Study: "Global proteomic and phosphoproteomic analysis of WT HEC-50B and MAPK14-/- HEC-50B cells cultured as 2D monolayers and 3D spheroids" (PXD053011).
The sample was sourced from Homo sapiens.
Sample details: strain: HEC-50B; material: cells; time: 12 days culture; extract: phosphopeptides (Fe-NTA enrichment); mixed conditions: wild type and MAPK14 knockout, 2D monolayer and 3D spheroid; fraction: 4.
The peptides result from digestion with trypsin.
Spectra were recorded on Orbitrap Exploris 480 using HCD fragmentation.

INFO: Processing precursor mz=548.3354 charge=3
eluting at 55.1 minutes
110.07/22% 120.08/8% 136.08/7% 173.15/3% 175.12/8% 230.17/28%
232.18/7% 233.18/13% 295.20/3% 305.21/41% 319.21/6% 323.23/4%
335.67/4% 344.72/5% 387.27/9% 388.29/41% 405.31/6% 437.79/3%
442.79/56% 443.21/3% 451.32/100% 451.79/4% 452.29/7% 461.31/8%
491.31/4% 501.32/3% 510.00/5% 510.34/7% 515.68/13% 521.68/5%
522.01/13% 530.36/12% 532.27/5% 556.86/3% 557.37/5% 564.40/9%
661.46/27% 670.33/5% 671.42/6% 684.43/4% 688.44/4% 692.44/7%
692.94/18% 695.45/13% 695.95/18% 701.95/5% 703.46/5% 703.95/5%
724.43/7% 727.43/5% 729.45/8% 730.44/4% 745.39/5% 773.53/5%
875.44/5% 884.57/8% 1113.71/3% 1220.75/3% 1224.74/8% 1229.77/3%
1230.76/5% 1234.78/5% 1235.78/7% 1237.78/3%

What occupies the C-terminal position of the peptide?
K (lysine).

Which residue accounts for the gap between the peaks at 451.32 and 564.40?
With a residue mass of 113.08, leucine or isoleucine (L/I) matches the gap of 113.08.

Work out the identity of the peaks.
* 305.21 = whole tag
* 344.72 = b3^2+
* 442.79 = b5-98^2+
* 451.32 = y1
* 491.31 = b6-98^2+
* 515.68 = precursor-98^3+
* 557.37 = b2-17
* 564.40 = y2
* 661.46 = y3
* 671.42 = b3-17
* 688.44 = b3
* 884.57 = b5-98

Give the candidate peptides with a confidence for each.
(tmtpro)-RINLT(ph)PLK(tmtpro) [almost certain]

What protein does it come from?
Chromatin assembly factor 1 subunit B (CHAF1B, Q13112), residues 499 to 506.

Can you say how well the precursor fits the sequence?
The calculated m/z is 548.3349, so the error is +0.9 ppm.

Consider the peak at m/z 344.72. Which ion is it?
At m/z 344.72: b3^2+, corresponding to the first 3 residues (RIN), charge 2+.

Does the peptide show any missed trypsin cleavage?
Uncut after R1; total 1.